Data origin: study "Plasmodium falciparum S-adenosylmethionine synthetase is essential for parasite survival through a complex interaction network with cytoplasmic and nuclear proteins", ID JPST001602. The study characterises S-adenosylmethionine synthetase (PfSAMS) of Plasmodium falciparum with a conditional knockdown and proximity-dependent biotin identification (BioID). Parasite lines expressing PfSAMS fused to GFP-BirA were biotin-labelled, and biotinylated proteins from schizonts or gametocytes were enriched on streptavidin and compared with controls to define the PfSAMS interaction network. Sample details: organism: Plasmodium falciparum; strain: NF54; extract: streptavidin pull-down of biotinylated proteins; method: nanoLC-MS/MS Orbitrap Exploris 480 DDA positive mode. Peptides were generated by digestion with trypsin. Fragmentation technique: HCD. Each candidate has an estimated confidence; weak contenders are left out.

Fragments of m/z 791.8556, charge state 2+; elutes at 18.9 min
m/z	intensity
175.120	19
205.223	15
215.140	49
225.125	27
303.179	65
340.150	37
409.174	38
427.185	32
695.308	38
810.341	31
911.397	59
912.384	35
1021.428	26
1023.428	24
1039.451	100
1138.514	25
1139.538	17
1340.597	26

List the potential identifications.
ELDSVQTDNYDQR (99%)

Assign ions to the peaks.
y1 = 175.12, a2 = 215.14, b2-H2O = 225.13, y2 = 303.18, b3-H2O = 340.15, b4-H2O = 427.19, y5 = 695.31, y6 = 810.34, y7 = 911.40, y8-H2O = 1021.43, y8 = 1039.45, y9 = 1138.51, y11 = 1340.60

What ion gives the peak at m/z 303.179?
m/z: 303.179 | Ion: y2 | Description: the last 2 residues (QR), charge 1+

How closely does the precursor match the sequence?
Using the theoretical m/z of 791.8526, one obtains an error of +3.8 ppm.